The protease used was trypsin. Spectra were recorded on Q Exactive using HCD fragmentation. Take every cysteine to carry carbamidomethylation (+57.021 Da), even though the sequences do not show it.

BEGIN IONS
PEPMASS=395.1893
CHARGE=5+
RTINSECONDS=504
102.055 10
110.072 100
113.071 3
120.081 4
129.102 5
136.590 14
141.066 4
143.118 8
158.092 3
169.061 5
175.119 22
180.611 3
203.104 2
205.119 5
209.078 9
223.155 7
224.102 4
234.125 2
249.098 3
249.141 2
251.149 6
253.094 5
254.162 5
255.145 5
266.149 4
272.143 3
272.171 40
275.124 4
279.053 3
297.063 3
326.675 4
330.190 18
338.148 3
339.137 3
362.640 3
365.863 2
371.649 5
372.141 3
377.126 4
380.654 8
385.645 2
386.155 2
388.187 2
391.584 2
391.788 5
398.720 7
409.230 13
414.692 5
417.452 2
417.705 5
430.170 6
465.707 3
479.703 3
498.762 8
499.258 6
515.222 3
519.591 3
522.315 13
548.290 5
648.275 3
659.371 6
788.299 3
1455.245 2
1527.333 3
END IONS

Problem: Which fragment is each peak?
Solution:
175.119 → y1
272.171 → y2
136.590 → y2^2+
409.230 → y3
205.119 → y3^2+
522.315 → y4
659.371 → y5
330.190 → y5^2+
398.720 → y6^2+
266.149 → y6^3+
498.762 → y8^2+
548.290 → y9^2+
365.863 → y9^3+
158.092 → y1-NH3
254.162 → y2-H2O
255.145 → y2-NH3
169.061 → b2-H2O
788.299 → b7-H2O
430.170 → b8-H2O^2+
479.703 → b9-H2O^2+
515.222 → b10-H2O^2+
648.275 → b12-H2O^2+
102.055 → a1
391.584 → precursor-H2O^5+
391.788 → precursor-NH3^5+
223.155 → internal-HI-CO
251.149 → internal-HI
253.094 → internal-HD
275.124 → internal-HH
338.148 → internal-AEH
110.072 → imm(H)

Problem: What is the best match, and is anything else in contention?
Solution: EGTEHDHAVAEHHIHPR
Est. probability: 99%

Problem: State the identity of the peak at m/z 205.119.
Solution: Ion y3^2+ is the peak at m/z 205.119: the last 3 residues (HPR), charge 2+.

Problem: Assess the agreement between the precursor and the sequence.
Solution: Against the calculated m/z of 395.1892, the error is +0.3 ppm.

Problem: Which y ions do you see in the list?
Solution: y1, y2, y3, y4, y5, y6, y8 and y9.